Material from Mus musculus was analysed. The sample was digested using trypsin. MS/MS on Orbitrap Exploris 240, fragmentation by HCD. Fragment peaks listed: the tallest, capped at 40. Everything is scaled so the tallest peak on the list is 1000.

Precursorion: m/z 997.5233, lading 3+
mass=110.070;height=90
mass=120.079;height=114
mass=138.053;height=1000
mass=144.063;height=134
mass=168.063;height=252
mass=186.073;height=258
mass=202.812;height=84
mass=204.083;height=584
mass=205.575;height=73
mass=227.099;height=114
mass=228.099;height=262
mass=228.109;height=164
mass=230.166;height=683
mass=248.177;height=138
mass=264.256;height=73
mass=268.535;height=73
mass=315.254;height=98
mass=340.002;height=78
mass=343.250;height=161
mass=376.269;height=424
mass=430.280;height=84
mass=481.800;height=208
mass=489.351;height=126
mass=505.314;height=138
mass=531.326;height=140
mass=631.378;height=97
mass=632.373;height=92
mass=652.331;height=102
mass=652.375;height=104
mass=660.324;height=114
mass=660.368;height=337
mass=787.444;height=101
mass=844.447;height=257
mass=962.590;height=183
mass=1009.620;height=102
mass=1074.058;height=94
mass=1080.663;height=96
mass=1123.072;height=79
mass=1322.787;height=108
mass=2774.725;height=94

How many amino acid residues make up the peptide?
20 residues long.

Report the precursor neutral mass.
Taking the proton mass 1.00728 off the m/z and then multiplying by 3 gives 2989.548 Da.

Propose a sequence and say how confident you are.
(tmt)-LSTEPSPEFSNYSEIAK(tmt)FEK(tmt)
P(correct): 99%

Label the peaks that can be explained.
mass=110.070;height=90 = ?
mass=120.079;height=114 = F immonium
mass=138.053;height=1000 = ?
mass=144.063;height=134 = ?
mass=168.063;height=252 = ?
mass=186.073;height=258 = ?
mass=202.812;height=84 = ?
mass=204.083;height=584 = ?
mass=205.575;height=73 = ?
mass=227.099;height=114 = ?
mass=228.099;height=262 = ?
mass=228.109;height=164 = ?
mass=230.166;height=683 = whole tag
mass=248.177;height=138 = ?
mass=264.256;height=73 = ?
mass=268.535;height=73 = ?
mass=315.254;height=98 = a1
mass=340.002;height=78 = ?
mass=343.250;height=161 = b1
mass=376.269;height=424 = y1
mass=430.280;height=84 = b2
mass=481.800;height=208 = ?
mass=489.351;height=126 = ?
mass=505.314;height=138 = y2
mass=531.326;height=140 = b3
mass=631.378;height=97 = ?
mass=632.373;height=92 = a4
mass=652.331;height=102 = ?
mass=652.375;height=104 = y3
mass=660.324;height=114 = ?
mass=660.368;height=337 = b4
mass=787.444;height=101 = ?
mass=844.447;height=257 = b6
mass=962.590;height=183 = ?
mass=1009.620;height=102 = y4
mass=1074.058;height=94 = y14^2
mass=1080.663;height=96 = y5
mass=1123.072;height=79 = ?
mass=1322.787;height=108 = y7
mass=2774.725;height=94 = ?

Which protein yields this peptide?
Reticulon-4 (Rtn4, Q99P72), residues 685 to 704.

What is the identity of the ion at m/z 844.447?
The m/z 844.447 peak is b6, meaning the first 6 residues (LSTEPS), charge 1+.